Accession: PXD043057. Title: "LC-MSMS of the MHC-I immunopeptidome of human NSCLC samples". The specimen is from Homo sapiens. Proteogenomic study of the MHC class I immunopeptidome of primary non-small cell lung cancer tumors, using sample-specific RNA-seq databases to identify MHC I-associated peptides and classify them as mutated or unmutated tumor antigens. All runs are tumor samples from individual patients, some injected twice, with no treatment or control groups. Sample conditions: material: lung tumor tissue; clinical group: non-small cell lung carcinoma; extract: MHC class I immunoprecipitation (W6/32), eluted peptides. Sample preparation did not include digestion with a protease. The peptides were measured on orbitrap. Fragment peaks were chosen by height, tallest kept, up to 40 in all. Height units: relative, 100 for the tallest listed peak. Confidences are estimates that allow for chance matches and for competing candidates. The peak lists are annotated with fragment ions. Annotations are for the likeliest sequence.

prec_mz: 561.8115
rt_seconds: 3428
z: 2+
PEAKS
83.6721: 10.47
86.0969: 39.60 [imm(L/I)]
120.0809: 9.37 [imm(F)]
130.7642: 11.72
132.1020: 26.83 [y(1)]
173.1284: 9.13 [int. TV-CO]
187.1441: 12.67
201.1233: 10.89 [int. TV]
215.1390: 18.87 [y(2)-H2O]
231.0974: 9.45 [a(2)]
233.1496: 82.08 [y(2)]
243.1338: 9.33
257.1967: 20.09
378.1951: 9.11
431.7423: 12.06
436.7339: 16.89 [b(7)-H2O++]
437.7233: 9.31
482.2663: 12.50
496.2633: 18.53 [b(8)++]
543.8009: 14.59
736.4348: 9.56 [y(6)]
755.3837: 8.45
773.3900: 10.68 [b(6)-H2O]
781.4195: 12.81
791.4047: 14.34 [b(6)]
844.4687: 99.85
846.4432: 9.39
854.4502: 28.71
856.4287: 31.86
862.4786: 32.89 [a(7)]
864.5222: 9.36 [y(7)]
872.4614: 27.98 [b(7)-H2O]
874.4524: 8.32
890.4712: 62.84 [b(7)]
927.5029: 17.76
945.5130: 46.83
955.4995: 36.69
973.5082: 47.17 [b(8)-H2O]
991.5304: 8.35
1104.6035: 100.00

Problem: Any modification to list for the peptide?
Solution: No.

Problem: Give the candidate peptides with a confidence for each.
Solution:
#1 EEKRFTVTI (0.99)

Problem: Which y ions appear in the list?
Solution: y1, y2, y6 and y7.

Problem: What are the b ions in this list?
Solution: b6, b7 and b8.